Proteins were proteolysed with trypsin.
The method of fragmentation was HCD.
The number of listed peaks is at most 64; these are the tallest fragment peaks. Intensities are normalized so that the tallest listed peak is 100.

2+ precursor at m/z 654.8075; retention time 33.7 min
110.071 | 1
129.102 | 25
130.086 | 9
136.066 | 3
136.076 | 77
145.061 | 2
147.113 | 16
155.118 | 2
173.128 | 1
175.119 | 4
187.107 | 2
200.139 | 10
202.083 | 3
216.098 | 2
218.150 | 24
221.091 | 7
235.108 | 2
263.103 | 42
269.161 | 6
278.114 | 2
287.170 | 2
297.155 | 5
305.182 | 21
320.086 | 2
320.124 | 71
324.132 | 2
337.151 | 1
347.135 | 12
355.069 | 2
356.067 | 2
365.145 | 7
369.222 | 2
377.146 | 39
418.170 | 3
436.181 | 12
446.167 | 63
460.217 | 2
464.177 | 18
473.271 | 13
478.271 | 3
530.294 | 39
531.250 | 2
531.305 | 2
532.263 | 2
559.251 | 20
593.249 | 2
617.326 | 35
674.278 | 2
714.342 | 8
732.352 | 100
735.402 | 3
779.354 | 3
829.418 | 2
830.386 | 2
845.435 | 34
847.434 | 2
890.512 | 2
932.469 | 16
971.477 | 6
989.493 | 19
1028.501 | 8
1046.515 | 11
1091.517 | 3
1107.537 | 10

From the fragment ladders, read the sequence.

The 2+ precursor ion, m/z 654.8075, has neutral mass 1307.600 Da.

Beginning at water plus a proton (19.018), read the y ions from the C-terminus:
y1 147.113: +128.095 = K
y2 218.150: +71.037 = A
y3 305.182: +87.032 = S
y5 473.271: +168.089 = maybe A + P; order not shown
y6 530.294: +57.023 = G
y7 617.326: +87.032 = S
y8 732.352: +115.026 = D
y9 845.435: +113.083 = L/I
y10 932.469: +87.034 = S
y11 989.493: +57.024 = G
y12 1046.515: +57.022 = G
Interval from the last y ion to the full peptide (MH+): 262.09 = maybe D + F, or M + M; order not shown

b ladder, starting at 1.007 for a proton, read from the N-terminus:
b2 263.103: +262.096 = maybe D + F, or M + M; order not shown
b3 320.124: +57.021 = G
b4 377.146: +57.022 = G
b5 464.177: +87.031 = S

Sequence with mass gaps: <gap 262.096>GGSLDSG<gap 168.089>SAK. Leu and Ile weigh the same, so both are written L.

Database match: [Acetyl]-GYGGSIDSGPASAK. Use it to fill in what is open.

- [Acetyl]-GY: calculated 262.095, observed 262.096
- PA: calculated 168.090, observed 168.089
Total: 1307.599 Da calculated, 1307.600 Da from the precursor.

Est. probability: 0.99
Peak identities: 732.352 is y8 | 136.076 is imm. Y | 320.124 is b3 | 446.167 is b5-18 | 263.103 is b2 | 377.146 is b4 | 530.294 is y6 | 617.326 is y7 | 845.435 is y9 | 129.102 is y1-18 | 218.150 is y2 | 305.182 is y3 | 559.251 is b6-18 | 989.493 is y11 | 464.177 is b5 | 147.113 is y1 | 932.469 is y10 | 473.271 is y5 | 436.181 is a5 | 1046.515 is y12 | 200.139 is y2-18 | 130.086 is y1-17 | 714.342 is y8-18 | 1028.501 is y12-18 | 365.145 is internal-YGGS | 221.091 is internal-YG | 971.477 is y11-18 | 202.083 is internal-GGS | 235.108 is a2 | 674.278 is b7-18 | 278.114 is internal-YGG | 145.061 is internal-GS | 287.170 is y3-18